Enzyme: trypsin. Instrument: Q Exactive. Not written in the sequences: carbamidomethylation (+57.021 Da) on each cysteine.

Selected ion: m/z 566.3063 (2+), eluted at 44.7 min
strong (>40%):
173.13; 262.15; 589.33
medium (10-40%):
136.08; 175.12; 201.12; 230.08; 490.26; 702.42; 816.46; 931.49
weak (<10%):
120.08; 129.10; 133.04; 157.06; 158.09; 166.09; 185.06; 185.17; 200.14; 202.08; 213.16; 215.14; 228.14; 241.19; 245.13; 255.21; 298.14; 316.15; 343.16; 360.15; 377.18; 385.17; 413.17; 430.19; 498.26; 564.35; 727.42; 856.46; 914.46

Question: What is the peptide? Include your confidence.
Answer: SLDNIVIDSR
Confidence: 0.99

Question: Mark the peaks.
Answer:
158.09,y1-NH3
173.13,a2
175.12,y1
185.17,IV-CO internal
200.14,NI-CO internal
201.12,b2
202.08,DN-CO internal
213.16,IV internal
228.14,NI internal
230.08,DN internal
245.13,y2-NH3
262.15,y2
298.14,b3-H2O
316.15,b3
343.16,LDN internal
360.15,y3-NH3
377.18,y3
413.17,b4-NH3
430.19,b4
490.26,y4
589.33,y5
702.42,y6
816.46,y7
914.46,y8-NH3
931.49,y8

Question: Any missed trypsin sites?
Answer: Missed sites: 0.

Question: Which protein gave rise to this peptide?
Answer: OmpA-like domain-containing protein (HMPREF9195_00885, A0AA87NSX2, Treponema medium), residues 999 to 1008.

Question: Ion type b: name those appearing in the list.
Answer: b2, b3 and b4.